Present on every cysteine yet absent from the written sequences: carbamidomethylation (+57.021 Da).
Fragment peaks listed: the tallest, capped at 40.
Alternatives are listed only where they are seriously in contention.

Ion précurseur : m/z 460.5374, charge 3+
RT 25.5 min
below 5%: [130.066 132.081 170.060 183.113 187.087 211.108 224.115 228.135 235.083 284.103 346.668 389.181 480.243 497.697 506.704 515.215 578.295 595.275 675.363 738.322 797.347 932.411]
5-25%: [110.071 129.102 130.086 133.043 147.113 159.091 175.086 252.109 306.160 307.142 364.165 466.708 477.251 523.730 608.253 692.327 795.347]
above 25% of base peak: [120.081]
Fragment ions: 147.113: y(1) | 307.142: y(2) | 364.165: y(3) | 477.251: y(4) | 578.295: y(5) | 738.322: y(6) | 795.347: y(7) | 932.411: y(8) | 466.708: y(8)++ | 523.730: y(9)++ | 129.102: y(1)-H2O | 130.086: y(1)-NH3 | 515.215: y(9)-NH3++ | 608.253: b(10)-H2O++ | 306.160: a(2) | 224.115: NH-CO internal | 252.109: NH internal | 110.071: imm H | 120.081: imm F | 133.043: imm C(cam) | 159.091: imm W
Ranked matches:
- FWNHGCTLGCK, 99%
Chemical formula: C60H86N18O16S2; Calculated monoisotopic mass: 1378.5911 Da; Mass error: -0.5 ppm; Precursor neutral mass: 1378.590 Da; Peptide ends: one end was not made by the enzyme

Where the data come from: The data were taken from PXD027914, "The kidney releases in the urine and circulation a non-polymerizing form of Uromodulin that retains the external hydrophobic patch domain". Taxon: Homo sapiens. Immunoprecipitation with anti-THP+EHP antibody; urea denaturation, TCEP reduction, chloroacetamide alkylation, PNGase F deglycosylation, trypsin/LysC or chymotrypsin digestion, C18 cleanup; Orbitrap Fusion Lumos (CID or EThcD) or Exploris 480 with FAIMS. Experimental condition: material: urine; method: Orbitrap Exploris 480, FAIMS 3 compensation voltages, 180 min gradient. The protein sample was treated with trypsin for digestion. The technique used to fragment the peptides was HCD.